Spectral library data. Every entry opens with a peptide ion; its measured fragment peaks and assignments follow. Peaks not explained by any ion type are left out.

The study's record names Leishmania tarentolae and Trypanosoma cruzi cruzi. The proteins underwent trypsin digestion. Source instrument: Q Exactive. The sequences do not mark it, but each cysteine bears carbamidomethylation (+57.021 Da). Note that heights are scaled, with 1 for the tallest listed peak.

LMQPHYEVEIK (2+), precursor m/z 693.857
[101.07,0.79] (imm. Q) / [102.05,0.05] (imm. E) / [104.05,0.13] (imm. M) / [110.07,0.15] (imm. H) / [129.10,0.33] (y1-18) / [130.09,0.27] (y1-17) / [147.11,0.48] (y1) / [217.14,0.59] (a2) /
[235.12,0.27] (int(PH)) / [245.13,0.28] (b2) / [260.11,0.20] (int(MQ)) / [260.20,0.35] (y2) / [371.23,0.05] (y3-18) / [373.19,0.14] (b3) / [389.24,0.06] (y3) / [459.24,0.24] (y7^2) /
[488.31,0.11] (y4) / [507.77,0.25] (y8^2) / [521.22,0.05] (int(YEVE)) / [527.23,0.10] (int(PHYE)) / [562.79,0.20] (y9-18^2) / [563.28,0.25] (y9-17^2) / [617.35,0.08] (y5) / [626.29,0.18] (int(PHYEV)) /
[755.34,0.32] (int(PHYEVE)) / [780.41,0.27] (y6) / [899.40,0.10] (b7) / [917.47,0.20] (y7) / [998.48,0.07] (b8) / [1014.52,1.00] (y8) / [1124.57,0.06] (y9-18) / [1125.56,0.16] (y9-17) /
[1127.51,0.25] (b9)
Reliability: 0.99

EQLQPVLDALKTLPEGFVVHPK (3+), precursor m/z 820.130
[169.13,0.07] (int(PV-28)) / [197.13,0.09] (int(PV)) / [235.12,0.04] (int(HP)) / [240.10,0.45] (b2-18) / [241.08,0.06] (b2-17) / [242.15,0.26] (int(QL)) / [244.16,0.23] (y2) / [258.11,0.47] (b2) /
[300.16,0.05] (int(LDA)) / [310.21,0.06] (int(PVL)) / [325.19,0.16] (int(QPV)) / [353.18,0.43] (b3-18) / [363.21,0.05] (y3-18) / [370.21,0.16] (int(QLQ)) / [371.19,0.12] (b3) / [381.22,0.17] (y3) /
[425.24,0.14] (int(PVLD)) / [480.29,0.05] (y4) / [481.24,0.09] (b4-18) / [496.28,0.15] (y9-18^2) / [499.25,0.05] (b4) / [505.27,0.10] (y9^2) / [609.36,0.14] (int(PVLDAL)) / [676.39,0.05] (y12^2) /
[768.45,0.04] (y14^2) / [783.45,0.12] (y7) / [825.97,0.05] (y15^2) / [882.51,0.09] (y16^2) / [912.50,0.05] (y8) / [932.03,0.04] (y17^2) / [971.55,0.07] (y18-18^2) / [980.57,1.00] (y18^2) /
[1009.54,0.83] (y9) / [1035.59,0.05] (y19-18^2) / [1036.09,0.21] (y19-17^2) / [1044.60,0.07] (y19^2) / [1101.14,0.08] (y20^2) / [1101.63,0.13] (y20^2 13C) / [1122.63,0.13] (y10) / [1223.68,0.26] (y11) /
[1318.74,0.04] (b12-18) / [1351.77,0.17] (y12) / [1464.86,0.05] (y13) / [1650.94,0.04] (y15)
Reliability: 0.99

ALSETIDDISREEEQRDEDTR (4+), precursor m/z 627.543
[175.12,0.03] (y1) / [185.13,0.14] (b2) / [189.09,0.05] (int(SE-28)) / [201.12,0.02] (int(LS)) / [217.08,0.06] (int(SE)) / [254.15,0.02] (b3-18) / [259.14,0.02] (y2-17) / [272.16,0.02] (b3) /
[276.17,0.87] (y2) / [300.12,0.02] (int(SET-18)) / [318.13,0.04] (int(SET)) / [460.21,0.07] (y7^2) / [520.23,0.02] (y4) / [524.74,0.04] (y8^2) / [554.93,0.06] (y13^3) / [593.27,0.05] (y14^3) /
[593.60,0.07] (y14^3 13C) / [623.29,0.02] (prec-17^4) / [631.61,0.03] (y15^3) / [631.95,0.05] (y15^3 13C) / [669.31,0.03] (y16^3) / [669.64,0.07] (y16^3 13C) / [702.99,0.15] (y17^3) / [703.32,0.26] (y17^3 13C) /
[746.00,0.08] (y18^3) / [746.34,0.16] (y18^3 13C) / [775.02,0.49] (y19^3) / [775.35,1.00] (y12^2) / [902.39,0.03] (y7-17) / [938.40,0.05] (y15-17^2) / [1045.47,0.02] (y17-17^2)
Reliability: 0.99

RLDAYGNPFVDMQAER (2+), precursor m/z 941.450
[136.08,0.30] (imm. Y) / [157.11,0.14] (y1-18) / [175.12,0.59] (y1) / [270.19,0.10] (b2) / [358.17,0.14] (y3-17) / [385.22,0.77] (b3) / [456.25,0.09] (b4) / [634.30,1.00] (y5) /
[790.39,0.18] (b7) / [1092.51,0.17] (y9) / [1133.57,0.12] (b10) / [1248.60,0.73] (b11) / [1497.68,0.40] (y13) / [1707.78,0.19] (b15)
Reliability: 0.99